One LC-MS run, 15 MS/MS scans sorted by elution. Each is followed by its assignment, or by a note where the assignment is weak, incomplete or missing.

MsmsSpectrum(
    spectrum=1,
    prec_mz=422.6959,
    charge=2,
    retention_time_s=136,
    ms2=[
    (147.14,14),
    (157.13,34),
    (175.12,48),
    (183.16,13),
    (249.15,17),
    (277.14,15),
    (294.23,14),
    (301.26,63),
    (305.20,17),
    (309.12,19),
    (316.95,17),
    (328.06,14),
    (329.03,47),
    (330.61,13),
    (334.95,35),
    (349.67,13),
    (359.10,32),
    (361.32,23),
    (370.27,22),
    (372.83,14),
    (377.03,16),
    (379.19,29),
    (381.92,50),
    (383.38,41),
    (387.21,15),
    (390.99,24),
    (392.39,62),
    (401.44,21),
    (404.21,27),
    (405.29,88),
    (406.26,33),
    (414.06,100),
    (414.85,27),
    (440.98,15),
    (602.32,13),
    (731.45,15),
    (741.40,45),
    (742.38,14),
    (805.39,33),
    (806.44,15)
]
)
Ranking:
#1 QTVEAM[Oxidation]K with a sodium ion in place of a proton (+21.982 Da); the site is not settled | 0.90
Peak assignments: precursor-H2O++ = 414.06, a(3) = 301.26, b(3) = 329.03, y(6)++ = 359.10, y(2)-NH3 = 277.14, y(2) = 294.23, y(1) = 147.14

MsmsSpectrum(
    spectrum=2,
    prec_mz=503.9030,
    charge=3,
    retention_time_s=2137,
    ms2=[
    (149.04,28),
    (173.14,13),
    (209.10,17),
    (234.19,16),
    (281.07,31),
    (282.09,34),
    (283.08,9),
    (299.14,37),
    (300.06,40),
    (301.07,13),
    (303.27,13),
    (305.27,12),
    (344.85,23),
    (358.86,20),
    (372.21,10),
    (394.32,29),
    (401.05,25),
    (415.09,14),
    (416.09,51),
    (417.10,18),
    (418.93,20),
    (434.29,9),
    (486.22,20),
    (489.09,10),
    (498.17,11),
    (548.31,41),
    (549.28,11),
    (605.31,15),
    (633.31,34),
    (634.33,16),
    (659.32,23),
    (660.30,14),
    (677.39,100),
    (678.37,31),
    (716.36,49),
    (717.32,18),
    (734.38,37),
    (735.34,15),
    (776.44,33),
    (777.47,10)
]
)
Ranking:
#1 AHYGGFTVQN[Deamidated]EASK | 0.50
#2 AHYGGFTVQ[Deamidated]NEASK | 0.45
The doubt is over which residue is modified.
Peak assignments (top candidate): y(6) = 677.39, b(7)-H2O = 716.36, b(7) = 734.38, b(6) = 633.31, y(7) = 776.44, y(6) M+1 = 678.37, y(6)-H2O = 659.32, b(7)-H2O++ = 358.86, b(5) = 486.22, b(7)-H2O M+1 = 717.32, b(2) = 209.10, y(2) = 234.19, b(6) M+1 = 634.33, a(6) = 605.31, b(7) M+1 = 735.34, y(3) = 305.27, precursor-H2O+++ = 498.17, y(5) = 549.28, y(7) M+1 = 777.47, b(3) = 372.21, y(4) = 434.29

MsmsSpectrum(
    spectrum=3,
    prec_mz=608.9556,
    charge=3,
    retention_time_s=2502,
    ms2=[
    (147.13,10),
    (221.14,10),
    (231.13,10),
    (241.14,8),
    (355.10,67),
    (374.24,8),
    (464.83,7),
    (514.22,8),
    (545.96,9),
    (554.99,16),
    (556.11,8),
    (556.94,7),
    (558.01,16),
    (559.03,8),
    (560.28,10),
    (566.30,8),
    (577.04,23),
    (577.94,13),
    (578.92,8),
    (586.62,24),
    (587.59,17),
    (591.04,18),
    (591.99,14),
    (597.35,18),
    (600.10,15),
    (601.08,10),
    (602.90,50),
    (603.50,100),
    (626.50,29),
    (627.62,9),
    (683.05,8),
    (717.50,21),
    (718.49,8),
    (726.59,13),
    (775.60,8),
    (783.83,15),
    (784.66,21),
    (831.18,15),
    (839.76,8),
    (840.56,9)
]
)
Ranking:
#1 EEDSLHWQRPGDVQ[Deamidated]K | 0.55
#2 EEDSLHWQ[Deamidated]RPGDVQK | 0.40
The doubt is over which residue is modified.
Peak assignments (top candidate): precursor-H2O+++ = 602.90, y(10)++ = 626.50, y(9)++ = 558.01, y(13)++ = 783.83, y(12)++ = 726.59, y(1) = 147.13, a(2) or b(4)++ = 231.13, b(13)++ = 775.60, y(14)+++ = 566.30, b(3) = 374.24, b(2)-H2O = 241.14, y(11)++ = 683.05, y(8)++ = 464.83

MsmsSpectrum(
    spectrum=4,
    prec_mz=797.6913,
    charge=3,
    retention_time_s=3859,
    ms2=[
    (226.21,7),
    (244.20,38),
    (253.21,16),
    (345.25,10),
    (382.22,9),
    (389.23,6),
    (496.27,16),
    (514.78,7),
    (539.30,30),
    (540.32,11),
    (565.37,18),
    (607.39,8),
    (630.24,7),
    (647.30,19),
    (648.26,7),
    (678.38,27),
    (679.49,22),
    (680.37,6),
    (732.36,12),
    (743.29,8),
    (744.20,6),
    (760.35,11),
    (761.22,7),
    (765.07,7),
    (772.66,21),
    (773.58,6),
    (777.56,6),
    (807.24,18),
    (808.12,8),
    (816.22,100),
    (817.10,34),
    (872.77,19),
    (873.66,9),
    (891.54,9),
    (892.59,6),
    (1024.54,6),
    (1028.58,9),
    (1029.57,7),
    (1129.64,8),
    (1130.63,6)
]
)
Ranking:
#1 DHENC[+45.9877]ISGEDITHN[+0.9840]GIVYTPK isolated at M+2 | 0.45
#2 DHENC[+45.9877]ISGEDITHNGIVYTPK isolated at M+3 | 0.35
A deamidated peptide is hard to tell from a heavier isotope of the unmodified one.
Peak assignments (top candidate): y(15)++ = 816.22, y(2) = 244.20, y(16)++ = 872.77, b(2) = 253.21, b(4) = 496.27, y(3) = 345.25, b(3) = 382.22, y(5) = 607.39, y(2)-H2O = 226.21, b(11)++ = 630.24, y(7)++ = 389.23, y(7) = 777.56

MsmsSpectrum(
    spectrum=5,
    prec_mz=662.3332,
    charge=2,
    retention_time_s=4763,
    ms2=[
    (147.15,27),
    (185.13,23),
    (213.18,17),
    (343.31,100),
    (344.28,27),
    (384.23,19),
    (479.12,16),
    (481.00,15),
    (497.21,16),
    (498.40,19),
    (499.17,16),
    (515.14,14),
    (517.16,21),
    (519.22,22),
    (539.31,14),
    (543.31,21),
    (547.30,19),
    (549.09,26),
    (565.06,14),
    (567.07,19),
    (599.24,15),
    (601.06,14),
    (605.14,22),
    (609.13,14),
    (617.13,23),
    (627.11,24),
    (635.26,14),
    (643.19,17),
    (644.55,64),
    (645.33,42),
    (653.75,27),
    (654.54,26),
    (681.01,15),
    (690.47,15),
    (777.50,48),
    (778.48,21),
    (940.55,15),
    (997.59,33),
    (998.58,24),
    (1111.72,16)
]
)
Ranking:
#1 N[Deamidated]PNGYSFSIPVK | 0.95
Calculated monoisotopic mass: 1322.6507 Da
Peak assignments: y(3) = 343.31, y(7) = 777.50, y(9) = 997.59, y(1) = 147.15, y(9) M+1 = 998.58, a(2) = 185.13, a(5) = 519.22, y(11)++ = 605.14, y(5) = 543.31, y(7) M+1 = 778.48, b(5) = 547.30, b(4) = 384.23, b(2) = 213.18, y(10) = 1111.72, y(8) = 940.55, y(6) = 690.47

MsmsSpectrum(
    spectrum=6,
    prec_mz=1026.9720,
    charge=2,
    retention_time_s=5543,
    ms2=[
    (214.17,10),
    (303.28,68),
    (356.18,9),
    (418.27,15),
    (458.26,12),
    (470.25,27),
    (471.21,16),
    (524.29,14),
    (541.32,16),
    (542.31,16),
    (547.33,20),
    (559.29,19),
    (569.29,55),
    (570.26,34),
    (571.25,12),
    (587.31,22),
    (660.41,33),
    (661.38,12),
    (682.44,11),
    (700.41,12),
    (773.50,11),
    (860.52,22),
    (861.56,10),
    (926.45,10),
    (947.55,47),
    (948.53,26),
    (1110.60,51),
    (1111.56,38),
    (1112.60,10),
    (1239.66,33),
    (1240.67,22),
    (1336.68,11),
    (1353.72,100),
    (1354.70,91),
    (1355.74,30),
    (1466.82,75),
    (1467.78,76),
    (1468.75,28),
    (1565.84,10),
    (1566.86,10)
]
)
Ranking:
#1 EN[Deamidated]ENVINEYSSILEDQR | 0.90
#2 ENEN[Deamidated]VINEYSSILEDQR | 0.05
The doubt is over which residue is modified.
Calculated monoisotopic mass: 2051.9284 Da
Peak assignments (top candidate): y(11) = 1353.72, y(11) M+1 = 1354.70, y(12) M+1 = 1467.78, y(12) = 1466.82, y(2) = 303.28, b(5)-H2O = 569.29, y(9) = 1110.60, y(8) = 947.55, y(9) M+1 = 1111.56, y(5) = 660.41, y(10) = 1239.66, b(4)-H2O = 470.25, y(8) M+1 = 948.53, y(7) = 860.52, y(10) M+1 = 1240.67, b(5) = 587.31, y(4) = 547.33, a(5) = 559.29, y(3) = 418.27, b(6) = 700.41, y(5) M+1 = 661.38, b(6)-H2O = 682.44, y(11)-NH3 = 1336.68, y(6) = 773.50, b(8)-NH3 = 926.45, y(7) M+1 = 861.56, y(13) = 1565.84, y(13) M+1 = 1566.86, b(3)-H2O = 356.18

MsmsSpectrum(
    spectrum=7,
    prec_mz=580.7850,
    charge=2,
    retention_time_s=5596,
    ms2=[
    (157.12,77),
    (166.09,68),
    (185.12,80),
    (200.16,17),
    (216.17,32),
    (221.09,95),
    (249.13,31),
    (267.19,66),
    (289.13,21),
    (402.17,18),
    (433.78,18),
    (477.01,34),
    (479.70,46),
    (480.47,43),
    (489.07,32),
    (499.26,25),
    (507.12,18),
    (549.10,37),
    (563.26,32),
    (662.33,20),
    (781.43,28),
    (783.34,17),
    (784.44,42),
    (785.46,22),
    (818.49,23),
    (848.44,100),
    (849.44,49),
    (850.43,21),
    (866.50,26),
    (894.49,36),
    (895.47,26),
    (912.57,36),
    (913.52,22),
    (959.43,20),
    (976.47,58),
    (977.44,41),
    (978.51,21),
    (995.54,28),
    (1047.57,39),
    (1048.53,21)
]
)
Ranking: none found

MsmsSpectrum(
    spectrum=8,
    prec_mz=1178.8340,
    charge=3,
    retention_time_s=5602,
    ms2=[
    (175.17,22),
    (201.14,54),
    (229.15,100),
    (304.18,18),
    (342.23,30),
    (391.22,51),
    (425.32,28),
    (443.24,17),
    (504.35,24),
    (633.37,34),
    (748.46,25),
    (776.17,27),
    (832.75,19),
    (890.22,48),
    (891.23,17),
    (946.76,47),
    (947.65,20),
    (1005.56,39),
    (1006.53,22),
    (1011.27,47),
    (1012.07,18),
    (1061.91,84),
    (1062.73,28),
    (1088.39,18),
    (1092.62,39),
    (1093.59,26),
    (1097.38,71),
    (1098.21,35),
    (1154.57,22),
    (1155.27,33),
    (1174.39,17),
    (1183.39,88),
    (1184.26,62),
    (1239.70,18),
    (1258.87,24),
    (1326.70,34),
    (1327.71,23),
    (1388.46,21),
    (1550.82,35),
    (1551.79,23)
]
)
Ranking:
#1 EVITSDDGSDC[+47.9847]GDATELDISHSFSGSLDELSER | 0.40
Peak assignments: b(2) = 229.15, y(22)++ = 1183.39, y(19)++ = 1061.91, y(20)++ = 1097.38, a(2) = 201.14, y(3) = 391.22, y(16)++ = 890.22, y(17)++ = 946.76, y(18)++ = 1011.27, y(9) = 1005.56, y(10) = 1092.62, y(14) = 1550.82, y(12) = 1326.70, y(5) = 633.37, b(3) = 342.23, b(4)-H2O = 425.32, y(14)++ = 776.17, y(10) M+1 = 1093.59, y(6) = 748.46, y(4) = 504.35, y(23)++ = 1258.87, y(12) M+1 = 1327.71, y(14) M+1 = 1551.79, y(9) M+1 = 1006.53, y(1) = 175.17, y(21)++ = 1154.57, y(26)++ = 1388.46, y(15)++ = 832.75, y(2) = 304.18, y(11) = 1239.70, b(4) = 443.24

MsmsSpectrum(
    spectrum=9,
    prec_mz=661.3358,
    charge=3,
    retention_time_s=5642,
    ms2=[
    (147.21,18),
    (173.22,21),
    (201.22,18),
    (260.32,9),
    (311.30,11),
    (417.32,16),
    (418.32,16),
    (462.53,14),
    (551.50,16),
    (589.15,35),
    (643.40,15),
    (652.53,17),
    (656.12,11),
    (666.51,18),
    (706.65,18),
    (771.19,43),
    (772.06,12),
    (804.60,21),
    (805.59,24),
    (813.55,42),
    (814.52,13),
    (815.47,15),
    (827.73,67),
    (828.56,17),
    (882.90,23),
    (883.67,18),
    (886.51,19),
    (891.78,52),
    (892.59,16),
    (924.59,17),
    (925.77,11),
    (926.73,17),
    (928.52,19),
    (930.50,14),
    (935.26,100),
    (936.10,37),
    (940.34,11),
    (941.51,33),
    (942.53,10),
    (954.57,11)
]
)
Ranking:
#1 LSQLETYAIQFDQYIK and a sodium ion in place of a proton (+21.982 Da), position not fixed by the fragments | 0.90
Peak assignments: y(15)++ = 935.26, y(13)++ = 827.73, y(14)++ = 891.78, y(12)++ = 771.19, y(6) = 813.55, y(7) = 941.51, a(2) = 173.22, b(8) = 928.52, y(5) = 666.51, y(1) = 147.21, b(2) = 201.22, y(4) = 551.50, y(6) M+1 = 814.52, b(3)-H2O = 311.30, y(7) M+1 = 942.53, y(2) = 260.32

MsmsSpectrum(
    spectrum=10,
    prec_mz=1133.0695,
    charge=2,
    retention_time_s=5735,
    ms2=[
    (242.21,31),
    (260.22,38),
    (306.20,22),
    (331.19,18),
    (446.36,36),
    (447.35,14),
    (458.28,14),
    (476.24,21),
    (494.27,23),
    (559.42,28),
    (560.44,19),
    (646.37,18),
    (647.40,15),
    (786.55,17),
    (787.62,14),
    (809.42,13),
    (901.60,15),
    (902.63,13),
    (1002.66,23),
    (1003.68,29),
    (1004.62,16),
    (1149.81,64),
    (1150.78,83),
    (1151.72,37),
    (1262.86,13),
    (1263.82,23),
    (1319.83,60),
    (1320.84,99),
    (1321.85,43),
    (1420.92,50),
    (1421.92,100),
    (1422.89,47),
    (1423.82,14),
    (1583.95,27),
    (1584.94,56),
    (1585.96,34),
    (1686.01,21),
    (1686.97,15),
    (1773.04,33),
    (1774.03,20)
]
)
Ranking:
#1 STAAM[Dioxidation]STYTGIFTDQVLSVLK | 0.90
Calculated monoisotopic mass: 2264.1246 Da
Peak assignments: y(10) = 1149.81, y(12) = 1319.83, y(13) = 1420.92, b(3) or y(2) = 260.22, y(4) = 446.36, b(3)-H2O or y(2)-H2O = 242.21, y(18)++ = 1003.68, y(5) = 559.42, y(14) = 1583.95, y(9) = 1002.66, b(5) = 494.27, b(12) = 1263.82, b(5)-H2O = 476.24, b(4) = 331.19, y(7) = 786.55, y(8) = 901.60, y(4) M+1 = 447.35, y(11) = 1262.86

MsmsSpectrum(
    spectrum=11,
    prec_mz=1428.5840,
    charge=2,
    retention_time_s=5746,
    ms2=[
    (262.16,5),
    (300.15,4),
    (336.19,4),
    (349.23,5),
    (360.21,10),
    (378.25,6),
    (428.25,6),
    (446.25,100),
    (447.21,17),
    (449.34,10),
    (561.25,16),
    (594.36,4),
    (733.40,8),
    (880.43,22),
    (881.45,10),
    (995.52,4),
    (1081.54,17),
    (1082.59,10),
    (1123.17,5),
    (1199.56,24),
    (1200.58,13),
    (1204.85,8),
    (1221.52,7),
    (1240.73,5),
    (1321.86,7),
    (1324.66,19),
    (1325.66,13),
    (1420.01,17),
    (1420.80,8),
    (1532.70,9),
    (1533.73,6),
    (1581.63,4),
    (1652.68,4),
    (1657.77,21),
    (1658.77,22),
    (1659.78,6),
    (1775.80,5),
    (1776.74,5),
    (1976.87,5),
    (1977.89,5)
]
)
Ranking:
#1 LTYAYFAGGDAGDAFDGFDFGDDPSDK with a sodium ion in place of a proton (+21.982 Da) (unlocalised) | 0.90
Peak assignments: y(4) = 446.25, y(11) = 1199.56, y(8) = 880.43, b(16) M+1 = 1658.77, b(16) = 1657.77, b(13) = 1324.66, y(4) M+1 = 447.21, b(10) = 1081.54, y(5) = 561.25, y(11) M+1 = 1200.58, b(13) M+1 = 1325.66, y(8) M+1 = 881.45, b(10) M+1 = 1082.59, b(4) = 449.34, b(3)-H2O = 360.21, y(14) = 1532.70, y(7) = 733.40, y(23)++ = 1204.85, y(25)++ = 1321.86, y(4)-H2O = 428.25, b(3) = 378.25, y(14) M+1 = 1533.73, b(19) M+1 = 1977.89, y(2) = 262.16, y(17) = 1775.80, y(3) = 349.23, y(17) M+1 = 1776.74, b(19) = 1976.87, y(22)++ = 1123.17, b(5)-H2O = 594.36, y(9) = 995.52

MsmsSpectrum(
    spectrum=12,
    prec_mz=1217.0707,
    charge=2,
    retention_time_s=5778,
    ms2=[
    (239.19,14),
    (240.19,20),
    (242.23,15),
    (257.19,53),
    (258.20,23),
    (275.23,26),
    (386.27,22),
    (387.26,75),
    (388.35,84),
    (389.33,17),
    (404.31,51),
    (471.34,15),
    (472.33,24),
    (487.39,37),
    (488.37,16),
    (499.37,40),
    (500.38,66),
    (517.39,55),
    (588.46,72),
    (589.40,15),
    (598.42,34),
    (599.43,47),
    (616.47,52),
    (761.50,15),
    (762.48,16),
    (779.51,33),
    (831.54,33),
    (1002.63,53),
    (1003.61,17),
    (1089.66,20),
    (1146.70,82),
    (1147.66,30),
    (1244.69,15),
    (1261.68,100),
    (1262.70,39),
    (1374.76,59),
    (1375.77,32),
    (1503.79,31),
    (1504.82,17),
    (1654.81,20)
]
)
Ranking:
#1 QQFLVYC[+45.9877]EIDGSGN[+0.9840]GWTVLQK isolated at M+1 | 0.65
#2 QQFLVYC[+45.9877]EIDGSGNGWTVLQK isolated at M+2 | 0.25
A deamidated peptide is hard to tell from a heavier isotope of the unmodified one.
Peak assignments (top candidate): y(3) = 388.35, b(3)-NH3 = 387.26, y(5) = 588.46, b(4)-NH3 = 500.38, b(4) = 517.39, b(2) = 257.19, b(5) = 616.47, b(3) = 404.31, b(5)-NH3 = 599.43, b(4)-H2O = 499.37, y(12) = 1262.70, y(4) = 487.39, b(5)-H2O = 598.42, b(6) = 779.51, y(7) = 831.54, y(13) = 1375.77, y(11) = 1147.66, y(2) = 275.23, b(3)-H2O = 386.27, b(2)-NH3 = 240.19, y(14) = 1504.82, y(3) M+1 = 389.33, y(9) = 1003.61, y(4) M+1 = 488.37, b(6)-NH3 = 762.48, y(5) M+1 = 589.40, b(6)-H2O = 761.50, y(12)-H2O = 1244.69, b(2)-H2O = 239.19

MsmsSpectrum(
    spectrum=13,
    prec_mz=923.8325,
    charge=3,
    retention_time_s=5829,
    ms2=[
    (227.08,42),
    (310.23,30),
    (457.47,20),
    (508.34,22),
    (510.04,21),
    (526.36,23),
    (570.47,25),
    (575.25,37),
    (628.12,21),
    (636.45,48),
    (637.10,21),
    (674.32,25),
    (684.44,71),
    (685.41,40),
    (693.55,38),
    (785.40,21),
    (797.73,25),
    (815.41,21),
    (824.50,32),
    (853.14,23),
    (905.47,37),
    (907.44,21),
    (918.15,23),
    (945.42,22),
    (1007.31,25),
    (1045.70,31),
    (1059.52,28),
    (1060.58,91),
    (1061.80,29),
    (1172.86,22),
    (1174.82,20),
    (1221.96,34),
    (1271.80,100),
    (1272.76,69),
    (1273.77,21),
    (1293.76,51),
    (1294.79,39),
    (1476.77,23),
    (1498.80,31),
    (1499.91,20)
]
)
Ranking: no confident match

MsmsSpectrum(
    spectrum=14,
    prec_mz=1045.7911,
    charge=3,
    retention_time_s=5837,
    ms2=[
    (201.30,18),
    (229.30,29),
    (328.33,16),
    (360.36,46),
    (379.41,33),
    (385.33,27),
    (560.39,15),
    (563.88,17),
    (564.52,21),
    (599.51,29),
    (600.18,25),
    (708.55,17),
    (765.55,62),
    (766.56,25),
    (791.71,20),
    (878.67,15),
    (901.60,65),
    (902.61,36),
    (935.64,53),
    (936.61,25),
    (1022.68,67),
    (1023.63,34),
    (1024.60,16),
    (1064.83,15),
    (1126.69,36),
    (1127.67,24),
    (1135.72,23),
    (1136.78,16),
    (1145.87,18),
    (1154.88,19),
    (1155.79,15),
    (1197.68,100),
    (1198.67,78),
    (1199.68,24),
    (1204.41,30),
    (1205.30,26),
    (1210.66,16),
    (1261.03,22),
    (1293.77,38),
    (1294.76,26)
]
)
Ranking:
#1 EVVTSEDGSDC[+45.9877]PEAM[+15.9949]DLGTLSGIGTLDGFR isolated at M+2 | 0.80
#2 EVVTSEDGSDC[+45.9877]P[+15.9949]EAMDLGTLSGIGTLDGFR isolated at M+2 | 0.05
The doubt is over which residue is modified.
Peak assignments (top candidate): y(10) = 1022.68, y(7) = 765.55, y(9) = 935.64, y(13) = 1293.77, y(10) M+1 = 1023.63, y(3) = 379.41, b(2) = 229.30, y(13) M+1 = 1294.76, y(7) M+1 = 766.56, y(9) M+1 = 936.61, y(11) = 1135.72, a(2) = 201.30, y(6) = 708.55, y(11) M+1 = 1136.78, b(3) = 328.33, y(8) = 878.67

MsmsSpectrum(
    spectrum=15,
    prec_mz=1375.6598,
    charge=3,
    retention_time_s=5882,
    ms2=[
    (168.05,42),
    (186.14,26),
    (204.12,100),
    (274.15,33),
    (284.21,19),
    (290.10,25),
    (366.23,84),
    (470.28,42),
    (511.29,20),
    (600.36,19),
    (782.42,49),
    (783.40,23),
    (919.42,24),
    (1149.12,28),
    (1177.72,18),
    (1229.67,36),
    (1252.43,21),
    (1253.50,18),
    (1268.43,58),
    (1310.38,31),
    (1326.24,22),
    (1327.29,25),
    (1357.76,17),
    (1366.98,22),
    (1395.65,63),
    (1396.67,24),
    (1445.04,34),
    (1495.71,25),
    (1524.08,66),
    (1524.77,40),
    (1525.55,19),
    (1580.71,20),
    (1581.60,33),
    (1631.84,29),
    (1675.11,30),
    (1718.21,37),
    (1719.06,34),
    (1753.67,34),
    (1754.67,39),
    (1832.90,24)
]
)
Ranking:
#1 TSLSASAASSTIGTVGLDSSTDDQSVELN[Deamidated]VYFHPQSPPEK isolated at M+1 | 0.65
#2 TSLSASAASSTIGTVGLDSSTDDQ[Deamidated]SVELNVYFHPQSPPEK isolated at M+1 | 0.25
Peak assignments (top candidate): y(28)++ = 1524.08, y(25)++ = 1395.65, y(7) = 782.42, y(4) = 470.28, y(32)++ = 1718.21, y(10) = 1229.67, y(33)++ = 1753.67, y(26)++ = 1445.04, a(3) = 274.15, y(23)++ = 1310.38, y(31)++ = 1675.11, y(27)++ = 1495.71, y(35)++ = 1832.90, y(8) = 919.42, y(7) M+1 = 783.40, y(24)++ = 1366.98, y(29)++ = 1580.71, b(7)-H2O = 600.36, b(3)-H2O = 284.21

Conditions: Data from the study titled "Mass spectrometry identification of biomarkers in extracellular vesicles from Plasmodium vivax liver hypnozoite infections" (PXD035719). Sample conditions: material: plasma extracellular vesicles. Enzymatic digestion was performed using trypsin. The measurements used Orbitrap Fusion Lumos as the mass spectrometer and HCD for fragmentation. Fragment masses are of low resolution, good to about 0.5 m/z.